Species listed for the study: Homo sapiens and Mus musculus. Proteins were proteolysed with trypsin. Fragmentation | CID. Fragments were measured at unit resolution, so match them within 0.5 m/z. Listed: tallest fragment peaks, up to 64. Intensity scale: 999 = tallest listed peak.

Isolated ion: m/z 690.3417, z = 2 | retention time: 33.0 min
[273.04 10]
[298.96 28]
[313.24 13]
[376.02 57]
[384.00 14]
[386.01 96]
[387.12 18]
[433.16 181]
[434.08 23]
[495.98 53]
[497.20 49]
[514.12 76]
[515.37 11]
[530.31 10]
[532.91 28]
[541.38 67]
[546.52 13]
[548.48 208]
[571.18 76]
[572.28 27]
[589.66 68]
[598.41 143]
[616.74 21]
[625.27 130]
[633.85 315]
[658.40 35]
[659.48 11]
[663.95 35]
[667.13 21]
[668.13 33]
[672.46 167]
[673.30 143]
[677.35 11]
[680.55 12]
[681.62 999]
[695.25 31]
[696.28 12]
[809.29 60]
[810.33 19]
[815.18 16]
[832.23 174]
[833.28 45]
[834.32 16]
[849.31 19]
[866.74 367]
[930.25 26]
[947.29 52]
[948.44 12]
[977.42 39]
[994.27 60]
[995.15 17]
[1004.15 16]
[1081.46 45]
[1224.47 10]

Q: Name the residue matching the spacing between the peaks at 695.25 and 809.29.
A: Peak-to-peak difference 114.04; matches asparagine (N), residue mass 114.04.

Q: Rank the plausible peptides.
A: [Acetyl]-AANSQGNFDGK[TMT6plex] - 0.99

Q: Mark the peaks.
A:
376.02,y1
433.16,y2
695.25,y4
809.29,y5
994.27,y7
1081.46,y8
541.38,y8++
598.41,y9++
633.85,y10++
298.96,b3
386.01,b4
514.12,b5
571.18,b6
832.23,b8
947.29,b9
977.42,y7-NH3
495.98,b5-H2O
667.13,b7-H2O
668.13,b7-NH3
930.25,b9-NH3
625.27,y10-H2O++ or y10-NH3++
681.62,parent-H2O++
387.12,b4 isotope
434.08,y2 isotope
572.28,b6 isotope
696.28,y4 isotope
810.33,y5 isotope
833.28,b8 isotope
948.44,b9 isotope
995.15,y7 isotope

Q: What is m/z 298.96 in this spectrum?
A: The peak at m/z 298.96 is b3: the first 3 residues (AAN), charge 1+.

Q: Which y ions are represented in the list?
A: y1, y2, y4, y5, y7, y8, y9 and y10.

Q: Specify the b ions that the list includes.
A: b3, b4, b5, b6, b8 and b9.